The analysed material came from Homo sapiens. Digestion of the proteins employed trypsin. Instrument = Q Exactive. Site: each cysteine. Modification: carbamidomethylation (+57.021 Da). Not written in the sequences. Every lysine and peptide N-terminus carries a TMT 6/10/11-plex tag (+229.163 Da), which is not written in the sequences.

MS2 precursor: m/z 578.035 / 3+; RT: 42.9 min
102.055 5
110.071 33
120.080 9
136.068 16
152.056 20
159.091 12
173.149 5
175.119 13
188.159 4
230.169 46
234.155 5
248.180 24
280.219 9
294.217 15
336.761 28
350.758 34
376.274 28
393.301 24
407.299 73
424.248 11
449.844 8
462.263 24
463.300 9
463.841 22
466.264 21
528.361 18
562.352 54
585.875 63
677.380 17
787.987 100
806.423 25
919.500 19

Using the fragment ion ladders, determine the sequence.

The precursor sits at m/z 578.035 with charge 3+, so the neutral mass is 1731.083 Da.

The y series goes from the C-terminus, and its starting value is water plus a proton (19.018):
y1 376.274: +357.256 = K(+229.16)
y2 562.352: +186.078 = W
y3 677.380: +115.028 = D
y4 806.423: +129.043 = E
y5 919.500: +113.077 = L/I
Final y -> MH+: 812.59 = a gap (residues unknown)

Together the steps give <812.59>LEDWK, with each open stretch written as its mass. Read L as L or I.

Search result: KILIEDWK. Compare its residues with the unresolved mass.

- [TMT6plex]-K[TMT6plex]IL: calculated 812.589, observed 812.59
Peptide mass: 1731.090 Da (calculated).

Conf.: 99%
Annotated peaks: immonium E = 102.055, immonium W = 159.091, cleaved tag = 230.169, b1^2 = 294.217, b2^2 = 350.758, y1 = 376.274, b3^2 = 407.299, b4^2 = 463.841, b5^2 = 528.361, y2 = 562.352, b6^2 = 585.875, y3 = 677.380, y4 = 806.423, y5 = 919.500